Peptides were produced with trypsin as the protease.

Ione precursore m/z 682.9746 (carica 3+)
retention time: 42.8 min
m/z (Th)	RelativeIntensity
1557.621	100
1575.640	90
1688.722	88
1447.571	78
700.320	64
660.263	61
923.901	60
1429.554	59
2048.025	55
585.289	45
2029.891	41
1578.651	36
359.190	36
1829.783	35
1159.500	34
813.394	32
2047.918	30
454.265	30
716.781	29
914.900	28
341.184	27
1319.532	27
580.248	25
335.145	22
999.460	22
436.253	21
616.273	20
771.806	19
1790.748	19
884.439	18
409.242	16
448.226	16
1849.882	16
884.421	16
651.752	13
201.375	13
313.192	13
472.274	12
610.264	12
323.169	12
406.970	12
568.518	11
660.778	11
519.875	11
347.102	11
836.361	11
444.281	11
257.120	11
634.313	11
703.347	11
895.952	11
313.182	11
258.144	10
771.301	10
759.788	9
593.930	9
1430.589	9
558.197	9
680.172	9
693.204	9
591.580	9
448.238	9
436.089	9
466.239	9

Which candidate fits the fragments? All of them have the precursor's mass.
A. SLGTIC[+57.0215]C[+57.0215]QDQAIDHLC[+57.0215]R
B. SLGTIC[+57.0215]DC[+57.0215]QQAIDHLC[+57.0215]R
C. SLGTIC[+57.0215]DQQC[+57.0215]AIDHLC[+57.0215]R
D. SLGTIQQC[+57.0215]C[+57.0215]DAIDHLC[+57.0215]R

Pick D, SLGTIQQC[+57.0215]C[+57.0215]DAIDHLC[+57.0215]R. Matched b and y fragment ions: 12 for A, 12 for B, 12 for C and 18 for D.

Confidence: 0.99
Fragment matches: 258.144 -> b3 | 335.145 -> y2 | 341.184 -> b4-H2O | 347.102 -> int. C[+57.0215]DA | 359.190 -> b4 | 444.281 -> a5 | 448.238 -> y3 | 454.265 -> b5-H2O | 472.274 -> b5 | 580.248 -> y9++ | 585.289 -> y4 | 651.752 -> y10-NH3++ | 660.263 -> y10++ | 700.320 -> y5 | 813.394 -> y6 | 836.361 -> y13-NH3++ | 884.439 -> y7 | 914.900 -> y15-H2O++ | 923.901 -> y15++ | 999.460 -> y8 | 1159.500 -> y9 | 1319.532 -> y10 | 1429.554 -> y11-H2O | 1447.571 -> y11 | 1557.621 -> y12-H2O | 1575.640 -> y12 | 1688.722 -> y13 | 1829.783 -> y15-NH3